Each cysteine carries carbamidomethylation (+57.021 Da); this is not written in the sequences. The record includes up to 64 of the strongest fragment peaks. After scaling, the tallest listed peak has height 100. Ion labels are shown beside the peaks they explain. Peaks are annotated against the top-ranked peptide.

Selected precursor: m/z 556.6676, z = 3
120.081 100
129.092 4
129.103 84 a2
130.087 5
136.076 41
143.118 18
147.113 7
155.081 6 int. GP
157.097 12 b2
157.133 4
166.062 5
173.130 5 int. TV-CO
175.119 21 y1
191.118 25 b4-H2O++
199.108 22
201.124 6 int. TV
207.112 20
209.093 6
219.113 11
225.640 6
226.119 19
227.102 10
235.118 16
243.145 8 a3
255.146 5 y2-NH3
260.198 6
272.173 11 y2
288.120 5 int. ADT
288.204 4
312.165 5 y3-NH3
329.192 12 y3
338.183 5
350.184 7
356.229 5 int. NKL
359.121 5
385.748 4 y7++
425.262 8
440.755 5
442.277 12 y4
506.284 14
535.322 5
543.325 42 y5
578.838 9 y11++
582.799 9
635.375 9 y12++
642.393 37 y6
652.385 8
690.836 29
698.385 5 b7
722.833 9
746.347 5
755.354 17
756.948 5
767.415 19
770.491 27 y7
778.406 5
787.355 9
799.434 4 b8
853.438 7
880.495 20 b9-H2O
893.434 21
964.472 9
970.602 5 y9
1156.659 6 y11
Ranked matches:
- GVNKLADTVKVTIGPR 99%
Calculated monoisotopic mass: 1666.9730 Da; Mass error: +4.8 ppm; Bond coverage: 12 of 15; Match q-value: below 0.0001; Protein's organism: Streptomyces peucetius
Probably mixed in: FADENFQLK (2+), giving y1 147.113; b2 219.113; y2 260.198; y4 535.322; y6 778.406; y7 893.434; y8 964.472

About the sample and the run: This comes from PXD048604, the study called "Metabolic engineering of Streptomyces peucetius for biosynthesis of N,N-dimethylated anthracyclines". The sample is from Streptomyces peucetius subsp. caesius. Digestion was done with trypsin. Acquisition: HCD on Q Exactive HF.